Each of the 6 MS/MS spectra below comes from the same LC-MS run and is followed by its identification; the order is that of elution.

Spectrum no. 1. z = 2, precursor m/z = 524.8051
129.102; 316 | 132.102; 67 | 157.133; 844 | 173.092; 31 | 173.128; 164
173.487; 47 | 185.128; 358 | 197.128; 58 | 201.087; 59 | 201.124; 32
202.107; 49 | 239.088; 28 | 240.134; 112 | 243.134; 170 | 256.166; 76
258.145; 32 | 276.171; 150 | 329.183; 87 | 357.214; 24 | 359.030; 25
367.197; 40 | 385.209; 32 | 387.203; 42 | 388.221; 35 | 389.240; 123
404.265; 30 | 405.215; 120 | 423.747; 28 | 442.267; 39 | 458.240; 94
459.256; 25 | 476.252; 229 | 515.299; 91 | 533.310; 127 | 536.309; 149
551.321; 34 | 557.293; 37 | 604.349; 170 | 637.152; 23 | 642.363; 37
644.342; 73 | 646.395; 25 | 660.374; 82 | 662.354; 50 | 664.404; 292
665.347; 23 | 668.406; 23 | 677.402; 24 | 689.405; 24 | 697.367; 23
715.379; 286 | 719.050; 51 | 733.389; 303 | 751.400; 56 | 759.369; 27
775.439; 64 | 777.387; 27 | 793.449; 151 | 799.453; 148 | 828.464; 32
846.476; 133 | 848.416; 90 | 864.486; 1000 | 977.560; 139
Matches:
1. ALAEKFKEL: confident
Precursor mass error: -0.8 ppm; Share of listed intensity explained: 67%
Explained peaks:
  132.10 y1
  157.13 a2
  173.09 internal-AE-28
  185.13 b2
  201.09 internal-AE
  240.13 internal-EK-18
  243.13 y2-18
  256.17 b3
  258.15 internal-EK
  276.17 internal-KF
  329.18 internal-AEK
  357.21 a4
  367.20 b4-18
  385.21 b4
  387.20 internal-EKF-18
  388.22 y6-18^2
  389.24 y3
  404.27 internal-KFK
  405.22 internal-EKF
  442.27 internal-LAEK
  459.26 b8^2
  476.25 internal-AEKF
  533.31 internal-EKFK
  536.31 y4
  642.36 b6-18
  646.40 y5-18
  660.37 b6
  664.40 y5
  775.44 y6-18
  793.45 y6
  846.48 y7-18
  864.49 y7
  977.56 y8

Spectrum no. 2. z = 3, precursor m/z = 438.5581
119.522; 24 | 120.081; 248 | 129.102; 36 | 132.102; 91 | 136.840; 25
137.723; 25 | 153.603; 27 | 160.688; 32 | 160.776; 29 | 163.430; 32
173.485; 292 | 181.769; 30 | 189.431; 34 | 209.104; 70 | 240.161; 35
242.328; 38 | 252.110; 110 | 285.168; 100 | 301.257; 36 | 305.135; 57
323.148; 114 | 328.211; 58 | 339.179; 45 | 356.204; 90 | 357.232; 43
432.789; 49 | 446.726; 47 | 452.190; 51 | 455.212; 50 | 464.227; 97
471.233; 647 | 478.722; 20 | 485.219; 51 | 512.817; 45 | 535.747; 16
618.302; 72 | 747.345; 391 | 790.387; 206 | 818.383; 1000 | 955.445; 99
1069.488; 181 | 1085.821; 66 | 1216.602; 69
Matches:
1. RQADFEAHNIL: confident
Precursor mass error: +0.1 ppm; Share of listed intensity explained: 74%
Explained peaks:
  120.08 imm. F
  132.10 y1
  209.10 internal-AH
  252.11 internal-HN
  285.17 b2
  323.15 internal-AHN
  328.21 a3
  339.18 b3-17
  356.20 b3
  452.19 internal-EAHN
  471.23 b4
  485.22 internal-FEAH
  618.30 b5
  747.35 b6
  790.39 a7
  818.38 b7
  955.45 b8
  1069.49 b9

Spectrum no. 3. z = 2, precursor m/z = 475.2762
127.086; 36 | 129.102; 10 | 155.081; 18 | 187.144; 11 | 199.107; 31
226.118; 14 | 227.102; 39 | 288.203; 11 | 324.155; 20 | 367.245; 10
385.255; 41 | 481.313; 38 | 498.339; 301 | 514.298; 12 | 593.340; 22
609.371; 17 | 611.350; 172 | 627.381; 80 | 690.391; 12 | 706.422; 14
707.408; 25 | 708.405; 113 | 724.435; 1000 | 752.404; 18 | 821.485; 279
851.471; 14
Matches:
1. AGPPEPLRI: confident
Precursor mass error: -1.5 ppm; Share of listed intensity explained: 83%
Explained peaks:
  127.09 internal-GP-28
  155.08 internal-GP
  199.11 internal-PE-28
  226.12 b3
  227.10 internal-PE
  288.20 y2
  324.16 internal-PPE
  367.25 internal-PLR
  481.31 y4-17
  498.34 y4
  593.34 internal-PEPLR
  609.37 y5-18
  627.38 y5
  690.39 internal-PPEPLR
  706.42 y6-18
  707.41 y6-17
  724.44 y6
  821.49 y7

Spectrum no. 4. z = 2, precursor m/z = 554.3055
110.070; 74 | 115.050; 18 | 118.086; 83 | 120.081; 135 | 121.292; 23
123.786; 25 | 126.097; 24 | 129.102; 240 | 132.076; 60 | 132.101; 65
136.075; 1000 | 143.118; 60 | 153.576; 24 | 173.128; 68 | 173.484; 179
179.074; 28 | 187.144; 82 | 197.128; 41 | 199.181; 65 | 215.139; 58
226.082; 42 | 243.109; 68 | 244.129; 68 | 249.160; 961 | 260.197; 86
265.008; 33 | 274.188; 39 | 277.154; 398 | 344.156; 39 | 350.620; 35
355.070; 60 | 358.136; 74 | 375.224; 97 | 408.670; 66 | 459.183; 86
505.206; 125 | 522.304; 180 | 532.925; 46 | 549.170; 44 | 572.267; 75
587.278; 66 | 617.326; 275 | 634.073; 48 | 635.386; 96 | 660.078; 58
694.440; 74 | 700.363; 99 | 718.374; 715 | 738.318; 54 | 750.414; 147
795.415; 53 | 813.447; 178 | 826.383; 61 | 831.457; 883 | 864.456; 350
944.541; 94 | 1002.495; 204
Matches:
1. YLLTGGQDKL: confident
Precursor mass error: -0.7 ppm; Share of listed intensity explained: 63%
Explained peaks:
  115.05 internal-GG
  132.10 y1
  136.08 imm. Y
  187.14 internal-LT-28
  197.13 internal-LT-18
  215.14 internal-LT
  243.11 internal-GGQ
  244.13 internal-DK
  249.16 a2
  260.20 y2
  277.15 b2
  344.16 internal-TGGQ
  358.14 internal-GGQD
  375.22 y3
  617.33 y6
  700.36 y7-18
  718.37 y7
  813.45 y8-18
  831.46 y8
  944.54 y9

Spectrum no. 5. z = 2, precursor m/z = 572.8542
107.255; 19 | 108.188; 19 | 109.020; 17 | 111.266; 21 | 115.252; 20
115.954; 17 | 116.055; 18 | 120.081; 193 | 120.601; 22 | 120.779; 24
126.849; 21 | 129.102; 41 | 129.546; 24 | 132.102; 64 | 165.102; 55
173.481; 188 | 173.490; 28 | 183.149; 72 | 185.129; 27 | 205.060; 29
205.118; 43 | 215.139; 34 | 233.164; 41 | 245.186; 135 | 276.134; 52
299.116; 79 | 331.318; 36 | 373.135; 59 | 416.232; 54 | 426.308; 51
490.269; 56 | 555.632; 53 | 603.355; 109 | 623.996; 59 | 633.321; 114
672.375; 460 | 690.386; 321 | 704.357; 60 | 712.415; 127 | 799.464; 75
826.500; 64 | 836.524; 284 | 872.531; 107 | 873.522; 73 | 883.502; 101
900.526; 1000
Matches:
1. KM(+15.99)TLISPIIL: confident
Precursor mass error: +0.1 ppm; Share of listed intensity explained: 60%
Explained peaks:
  132.10 y1
  215.14 internal-TL
  245.19 y2
  276.13 b2
  490.27 b4
  603.36 b5
  672.38 b6-18
  690.39 b6
  836.52 b8-64
  872.53 a8
  883.50 b8-17
  900.53 b8

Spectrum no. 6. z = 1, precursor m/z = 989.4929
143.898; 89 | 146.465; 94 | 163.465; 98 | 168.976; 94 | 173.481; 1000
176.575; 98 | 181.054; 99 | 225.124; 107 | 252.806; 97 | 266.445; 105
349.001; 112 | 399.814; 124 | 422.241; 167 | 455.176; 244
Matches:
1. (-17.03)-QLDDLKGAF: fairly confident
Precursor mass error: -0.9 ppm; Share of listed intensity explained: 20%
Explained peaks:
  225.12 b2
  422.24 y4
  455.18 b4

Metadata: The sample was obtained from Homo sapiens. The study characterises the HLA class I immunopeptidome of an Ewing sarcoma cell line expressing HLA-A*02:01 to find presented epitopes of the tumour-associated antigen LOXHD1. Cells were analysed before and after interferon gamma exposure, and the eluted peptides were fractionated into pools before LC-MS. Conditions of this sample: run type: fraction series; strain: SK-N-MC expressing HLA-A*02:01; material: cells; health: Ewing sarcoma; treatment: untreated; extract: HLA class I peptides (bb7.2 immunoprecipitation); fraction: 9. Protease digestion: not performed. Recorded on Orbitrap Fusion.